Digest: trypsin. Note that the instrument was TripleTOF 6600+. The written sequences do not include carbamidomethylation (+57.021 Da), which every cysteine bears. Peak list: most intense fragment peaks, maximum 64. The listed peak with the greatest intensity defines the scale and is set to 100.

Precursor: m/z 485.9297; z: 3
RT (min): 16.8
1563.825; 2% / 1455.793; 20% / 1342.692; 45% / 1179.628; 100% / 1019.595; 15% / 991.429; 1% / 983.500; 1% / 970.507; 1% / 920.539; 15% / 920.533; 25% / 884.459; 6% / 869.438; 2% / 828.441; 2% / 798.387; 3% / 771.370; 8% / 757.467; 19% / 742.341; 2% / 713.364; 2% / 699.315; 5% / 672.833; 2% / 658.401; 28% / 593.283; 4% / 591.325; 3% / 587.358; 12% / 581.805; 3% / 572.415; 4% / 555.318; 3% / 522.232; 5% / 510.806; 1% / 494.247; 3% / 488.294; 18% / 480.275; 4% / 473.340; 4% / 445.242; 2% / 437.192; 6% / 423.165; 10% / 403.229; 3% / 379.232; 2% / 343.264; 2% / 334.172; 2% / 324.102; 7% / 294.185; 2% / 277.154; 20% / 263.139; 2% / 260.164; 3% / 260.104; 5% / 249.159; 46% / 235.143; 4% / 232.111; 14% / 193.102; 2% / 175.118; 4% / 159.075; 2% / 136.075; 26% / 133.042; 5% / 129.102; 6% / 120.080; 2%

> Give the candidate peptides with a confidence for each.
LYCVYVAVGQKR
Chance of being right: 0.99

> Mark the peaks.
imm C(cam) 133.04
imm Y 136.08
y(1) 175.12
internal-CV-CO 232.11
internal-VY-CO 235.14
a(2) 249.16
internal-CV 260.10
internal-VY 263.14
b(2) 277.15
y(5) 2+ 294.19
internal-YC 324.10
y(7) 2+ 379.23
b(3) 437.19
y(4) 488.29
y(10)-NH3 2+ 581.81
y(5) 587.36
y(6) 658.40
b(5) 699.32
y(7) 757.47
b(6) 798.39
y(8) 920.53
y(9) 1019.60
y(10) 1179.63
y(11) 1342.69

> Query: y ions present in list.
y1, y4, y5, y6, y7, y8, y9, y10 and y11.

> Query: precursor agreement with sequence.
The theoretical m/z is 485.9307, which gives an error of -2.2 ppm.

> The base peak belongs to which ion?
You are looking at y(10) at m/z 1179.628, which corresponds to the last 10 residues (CVYVAVGQKR), charge 1+.

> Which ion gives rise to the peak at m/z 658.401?
m/z 658.401, ion y(6), the last 6 residues (AVGQKR), charge 1+.